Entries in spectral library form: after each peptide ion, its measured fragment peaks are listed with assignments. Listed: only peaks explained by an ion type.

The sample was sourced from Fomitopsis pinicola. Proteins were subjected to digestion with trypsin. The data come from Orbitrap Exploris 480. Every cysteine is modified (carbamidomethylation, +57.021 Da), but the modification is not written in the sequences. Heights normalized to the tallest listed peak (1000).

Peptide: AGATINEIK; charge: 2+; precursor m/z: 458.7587
129.066 , 734 = b2
129.102 , 1000 = y1-H2O
130.087 , 445 = y1-NH3
147.112 , 462 = y1
200.103 , 276 = b3
503.284 , 310 = y4
616.363 , 436 = y5
717.409 , 313 = y6
Probability: 99%

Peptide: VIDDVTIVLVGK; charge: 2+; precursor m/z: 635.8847
129.103 , 369 = y1-H2O
130.086 , 103 = y1-NH3
147.113 , 205 = y1
185.165 , 1000 = a2
204.135 , 112 = y2
213.160 , 216 = b2
515.359 , 135 = y5
643.329 , 150 = b6
943.575 , 137 = y9
1058.615 , 218 = y10
Probability: 99%

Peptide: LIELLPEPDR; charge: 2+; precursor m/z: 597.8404
175.119 , 175 = y1
199.180 , 625 = a2
227.176 , 519 = b2
356.220 , 327 = b3
387.201 , 188 = y3
613.298 , 1000 = y5
726.384 , 184 = y6
839.469 , 235 = y7
968.502 , 406 = y8
Probability: 99%